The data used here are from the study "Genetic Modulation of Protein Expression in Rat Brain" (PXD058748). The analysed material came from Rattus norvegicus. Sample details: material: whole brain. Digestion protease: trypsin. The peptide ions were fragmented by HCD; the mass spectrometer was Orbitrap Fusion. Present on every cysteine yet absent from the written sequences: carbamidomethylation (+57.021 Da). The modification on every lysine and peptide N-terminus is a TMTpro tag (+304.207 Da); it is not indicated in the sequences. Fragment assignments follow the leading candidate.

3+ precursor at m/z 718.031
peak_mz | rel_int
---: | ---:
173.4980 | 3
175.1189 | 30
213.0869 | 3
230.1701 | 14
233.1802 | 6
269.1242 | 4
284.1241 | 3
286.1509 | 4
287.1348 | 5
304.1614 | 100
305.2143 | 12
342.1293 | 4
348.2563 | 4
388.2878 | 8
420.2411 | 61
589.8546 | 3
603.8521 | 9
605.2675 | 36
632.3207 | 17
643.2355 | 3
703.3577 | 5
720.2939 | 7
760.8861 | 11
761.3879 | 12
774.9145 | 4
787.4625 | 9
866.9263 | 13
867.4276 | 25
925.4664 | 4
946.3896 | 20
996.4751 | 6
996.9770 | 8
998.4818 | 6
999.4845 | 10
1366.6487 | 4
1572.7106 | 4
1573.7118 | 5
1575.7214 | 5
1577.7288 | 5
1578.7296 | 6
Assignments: 175.1189 = y1 +R, 304.1614 = y2 +E, 605.2675 = y4 +WD, 720.2939 = y5 +D, 946.3896 = y7 +PE, 760.8861 = y10++ +AAK, 866.9263 = y12++ +PD, 420.2411 = b1 +D, 632.3207 = b3 +PD, 703.3577 = b4 +A, 603.8521 = b6++ +AK, 286.1509 = y2-H2O, 287.1348 = y2-NH3, 213.0869 = internal PD, 284.1241 = internal PDA, 342.1293 = internal PED, 643.2355 = internal PEDWD, 787.4625 = internal PDAAK, 305.2143 = cleaved tag, 761.3879 = y10++ isotope, 867.4276 = y12++ isotope
Ranked matches:
#1 DPDAAKPEDWDER: 99%
Modified residues: only the fixed ones
Molecular formula: C81[13C]14H144N20[15N]4O32
Explained intensity: 78%
Cleavages seen: 8 of 12
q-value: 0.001
Protein's organism: Rattus norvegicus